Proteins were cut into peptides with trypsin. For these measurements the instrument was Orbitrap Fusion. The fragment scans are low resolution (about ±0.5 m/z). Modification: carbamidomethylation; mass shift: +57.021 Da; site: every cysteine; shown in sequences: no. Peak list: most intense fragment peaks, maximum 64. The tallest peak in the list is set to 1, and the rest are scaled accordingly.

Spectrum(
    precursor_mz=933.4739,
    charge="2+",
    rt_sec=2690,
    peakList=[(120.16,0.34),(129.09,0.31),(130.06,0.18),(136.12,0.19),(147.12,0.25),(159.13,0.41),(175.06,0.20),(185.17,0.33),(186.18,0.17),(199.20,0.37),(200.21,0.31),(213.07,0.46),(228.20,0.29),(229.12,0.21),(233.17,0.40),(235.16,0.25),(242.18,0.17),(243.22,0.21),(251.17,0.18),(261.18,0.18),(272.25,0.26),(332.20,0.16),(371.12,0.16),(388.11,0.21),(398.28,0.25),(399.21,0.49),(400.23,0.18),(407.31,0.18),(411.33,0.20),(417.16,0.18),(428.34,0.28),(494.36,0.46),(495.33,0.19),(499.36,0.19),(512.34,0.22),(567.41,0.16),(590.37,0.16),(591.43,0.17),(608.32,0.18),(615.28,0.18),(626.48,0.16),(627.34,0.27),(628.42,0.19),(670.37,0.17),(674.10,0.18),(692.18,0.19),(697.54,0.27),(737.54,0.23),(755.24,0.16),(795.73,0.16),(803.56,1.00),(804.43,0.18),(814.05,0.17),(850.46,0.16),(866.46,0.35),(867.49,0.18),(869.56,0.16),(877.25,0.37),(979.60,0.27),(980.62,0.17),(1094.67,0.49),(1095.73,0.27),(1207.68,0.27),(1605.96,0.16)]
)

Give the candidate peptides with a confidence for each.
IFPDWLDIEENPHLK - 0.99

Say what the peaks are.
120.16 Imm-F, 129.09 y1-H2O, 147.12 y1, 159.13 Imm-W, 233.17 a2, 242.18 y2-H2O, 243.22 b2-H2O or y2-NH3, 261.18 b2, 494.36 y4, 495.33 y4 isotope, 590.37 y5-H2O, 591.43 y5-NH3, 608.32 y5, 697.54 y11++, 737.54 y6, 803.56 y13++, 866.46 y7, 867.49 y7 isotope, 869.56 b7-H2O, 877.25 y14++, 979.60 y8, 980.62 y8 isotope, 1094.67 y9, 1095.73 y9 isotope, 1207.68 y10, 1605.96 y13

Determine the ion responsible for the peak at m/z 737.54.
At m/z 737.54: y6, corresponding to the last 6 residues (ENPHLK), charge 1+.

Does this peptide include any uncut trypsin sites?
None present.

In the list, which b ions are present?
b2.